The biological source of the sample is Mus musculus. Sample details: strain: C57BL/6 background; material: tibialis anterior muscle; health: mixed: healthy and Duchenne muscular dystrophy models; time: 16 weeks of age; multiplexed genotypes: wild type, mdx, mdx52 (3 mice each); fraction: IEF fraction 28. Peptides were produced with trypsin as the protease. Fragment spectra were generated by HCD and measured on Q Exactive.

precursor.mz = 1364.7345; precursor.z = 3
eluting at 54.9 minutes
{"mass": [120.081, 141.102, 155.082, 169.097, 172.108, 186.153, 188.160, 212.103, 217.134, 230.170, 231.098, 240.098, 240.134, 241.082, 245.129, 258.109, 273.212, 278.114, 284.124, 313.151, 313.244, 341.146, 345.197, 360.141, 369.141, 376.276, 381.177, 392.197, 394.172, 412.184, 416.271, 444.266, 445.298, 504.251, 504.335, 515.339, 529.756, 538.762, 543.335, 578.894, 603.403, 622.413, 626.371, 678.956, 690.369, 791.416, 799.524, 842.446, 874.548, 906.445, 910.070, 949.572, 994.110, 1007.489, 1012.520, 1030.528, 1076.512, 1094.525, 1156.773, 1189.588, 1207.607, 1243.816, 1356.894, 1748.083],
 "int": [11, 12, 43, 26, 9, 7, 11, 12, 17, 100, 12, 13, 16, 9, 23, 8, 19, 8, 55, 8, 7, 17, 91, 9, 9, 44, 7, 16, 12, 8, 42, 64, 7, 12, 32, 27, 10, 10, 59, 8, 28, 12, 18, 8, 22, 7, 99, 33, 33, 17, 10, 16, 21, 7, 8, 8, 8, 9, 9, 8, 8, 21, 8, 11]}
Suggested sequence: [+229.1629]-DVVM[+15.9949]TDTSITEEQAGPGEPAAPFFISK[+229.1629]PVVQK[+229.1629]
Reliability: confident, 99%
Other candidates: nothing close
Explained intensity: 89%
Protein match: Titin (Ttn, A2ASS6)
Protein's organism: Mus musculus
Annotated peaks: immonium F = 120.081, internal-PA-28 = 141.102, internal-GP = 155.082, internal-PA = 169.097, internal-GPG = 212.103, internal-PF-28 = 217.134, cleaved tag = 230.170, internal-TE = 231.098, internal-EQ-18 = 240.098, internal-PAA = 240.134, internal-PF = 245.129, internal-EQ = 258.109, internal-PGE = 284.124, internal-GPGE = 341.146, b1 = 345.197, internal-TEE = 360.141, y1 = 376.276, internal-PGEP = 381.177, internal-PFF = 392.197, a2 = 416.271, b2 = 444.266, internal-SK[+229.1629] = 445.298, y2 = 504.335, a3 = 515.339, b3 = 543.335, y6^2+ = 578.894, y3 = 603.403, y7^2+ = 622.413, b4-64 = 626.371, y8^2+ = 678.956, b4 = 690.369, b5 = 791.416, y5 = 799.524, b6-64 = 842.446, y11^2+ = 874.548, b6 = 906.445, y12^2+ = 910.070, internal-PFFISK[+229.1629] = 949.572, y14^2+ = 994.110, b7 = 1007.489, b8-64 = 1030.528, b8-18 = 1076.512, b8 = 1094.525, y6 = 1156.773, b9-18 = 1189.588, b9 = 1207.607, y7 = 1243.816, y8 = 1356.894, y11 = 1748.083